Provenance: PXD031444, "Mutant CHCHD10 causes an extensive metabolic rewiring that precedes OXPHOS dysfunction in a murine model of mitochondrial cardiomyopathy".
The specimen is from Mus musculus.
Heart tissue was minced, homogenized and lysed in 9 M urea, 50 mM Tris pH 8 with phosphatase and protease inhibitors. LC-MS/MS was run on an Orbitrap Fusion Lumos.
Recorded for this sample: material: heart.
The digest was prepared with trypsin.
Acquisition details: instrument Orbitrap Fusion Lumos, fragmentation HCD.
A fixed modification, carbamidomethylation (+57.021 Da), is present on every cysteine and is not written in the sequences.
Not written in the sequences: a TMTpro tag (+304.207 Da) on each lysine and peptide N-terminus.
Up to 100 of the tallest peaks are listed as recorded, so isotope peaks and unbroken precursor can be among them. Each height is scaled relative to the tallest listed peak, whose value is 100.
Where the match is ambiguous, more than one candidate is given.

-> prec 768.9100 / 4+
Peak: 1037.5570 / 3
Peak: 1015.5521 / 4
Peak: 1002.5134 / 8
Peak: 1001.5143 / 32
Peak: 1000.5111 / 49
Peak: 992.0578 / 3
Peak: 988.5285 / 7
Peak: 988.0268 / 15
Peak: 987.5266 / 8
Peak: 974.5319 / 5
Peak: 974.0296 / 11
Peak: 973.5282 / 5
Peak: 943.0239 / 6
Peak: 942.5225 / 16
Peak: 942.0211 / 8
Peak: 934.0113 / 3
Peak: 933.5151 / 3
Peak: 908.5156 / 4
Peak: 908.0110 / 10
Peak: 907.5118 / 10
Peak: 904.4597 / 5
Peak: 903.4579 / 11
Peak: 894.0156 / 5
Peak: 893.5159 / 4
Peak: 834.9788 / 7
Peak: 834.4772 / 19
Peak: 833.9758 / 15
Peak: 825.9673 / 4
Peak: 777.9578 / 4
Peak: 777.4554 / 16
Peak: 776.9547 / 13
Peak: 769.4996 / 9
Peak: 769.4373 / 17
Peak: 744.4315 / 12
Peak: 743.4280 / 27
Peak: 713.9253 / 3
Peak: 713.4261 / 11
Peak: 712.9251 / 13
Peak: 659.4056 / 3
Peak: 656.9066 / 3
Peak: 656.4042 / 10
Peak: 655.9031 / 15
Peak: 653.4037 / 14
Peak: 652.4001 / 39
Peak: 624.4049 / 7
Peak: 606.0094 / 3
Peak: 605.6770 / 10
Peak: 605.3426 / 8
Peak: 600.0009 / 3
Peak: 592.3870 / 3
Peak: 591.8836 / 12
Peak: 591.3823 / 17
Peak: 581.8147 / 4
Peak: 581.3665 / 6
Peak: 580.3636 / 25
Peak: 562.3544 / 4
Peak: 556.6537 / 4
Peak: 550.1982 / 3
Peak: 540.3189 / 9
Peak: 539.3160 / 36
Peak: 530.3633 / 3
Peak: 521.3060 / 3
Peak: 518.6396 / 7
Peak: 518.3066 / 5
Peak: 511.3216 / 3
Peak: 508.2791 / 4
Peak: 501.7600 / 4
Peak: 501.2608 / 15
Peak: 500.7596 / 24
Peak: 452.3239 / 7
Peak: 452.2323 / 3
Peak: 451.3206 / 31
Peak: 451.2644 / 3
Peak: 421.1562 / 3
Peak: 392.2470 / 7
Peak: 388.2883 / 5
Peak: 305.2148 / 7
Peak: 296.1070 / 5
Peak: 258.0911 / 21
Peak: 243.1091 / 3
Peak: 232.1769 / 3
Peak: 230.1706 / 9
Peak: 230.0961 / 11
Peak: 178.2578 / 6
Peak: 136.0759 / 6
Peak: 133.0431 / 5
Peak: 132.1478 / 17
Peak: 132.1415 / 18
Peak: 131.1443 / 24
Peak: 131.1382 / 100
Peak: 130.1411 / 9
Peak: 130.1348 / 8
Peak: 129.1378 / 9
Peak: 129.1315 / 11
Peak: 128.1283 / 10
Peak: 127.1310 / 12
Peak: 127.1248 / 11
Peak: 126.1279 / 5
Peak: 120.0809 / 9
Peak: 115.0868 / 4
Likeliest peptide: SFIPKENQNFCVPCYEK (0.99)
Modified residues: only the fixed ones | Chemical formula: C120[13C]21H217N27[15N]6O38S2 | Share of listed intensity explained: 83% | Cleavages seen: 15 of 16 | Stretches of unproven order: P4-K5
Annotation:
imm(F) 120.0809
tag reporter 126.1279
tag reporter 127.1248
tag reporter 127.1310
tag reporter 128.1283
tag reporter 129.1315
tag reporter 129.1378
tag reporter 130.1348
tag reporter 130.1411
tag reporter 131.1382
tag reporter 131.1443
tag reporter 132.1415
tag reporter 132.1478
imm(C(cam)) 133.0431
imm(Y) 136.0759
int PC-CO 230.0961
int NQ 243.1091
int PC 258.0911
cleaved tag 305.2148
b1+ 392.2470
int PCY 421.1562
y1+ 451.3206
y4++ 452.2323
y1+ isotope 452.3239
y5++ 500.7596
y5++ isotope 501.2608
y5++ 2nd isotope 501.7600
a2+ 511.3216
b2-H2O+ 521.3060
int PK 530.3633
b2+ 539.3160
b2+ isotope 540.3189
int PCYE 550.1982
y2-H2O+ 562.3544
y2+ 580.3636
y2+ isotope 581.3665
b5++ 591.3823
b5++ isotope 591.8836
b5++ 2nd isotope 592.3870
a3+ 624.4049
b3+ 652.4001
b3+ isotope 653.4037
b6++ 655.9031
b6++ isotope 656.4042
b6++ 2nd isotope 656.9066
int PKE 659.4056
b7++ 712.9251
b7++ isotope 713.4261
b7++ 2nd isotope 713.9253
y3+ 743.4280
y3+ isotope 744.4315
b8++ 776.9547
b8++ isotope 777.4554
b8++ 2nd isotope 777.9578
b9++ 833.9758
b9++ isotope 834.4772
b9++ 2nd isotope 834.9788
y4+ 903.4579
y4+ isotope 904.4597
b10++ 907.5118
b10++ isotope 908.0110
b10++ 2nd isotope 908.5156
b11++ 987.5266
b11++ isotope 988.0268
b11++ 2nd isotope 988.5285
y5+ 1000.5111
y5+ isotope 1001.5143
y5+ 2nd isotope 1002.5134
int PKENQN 1015.5521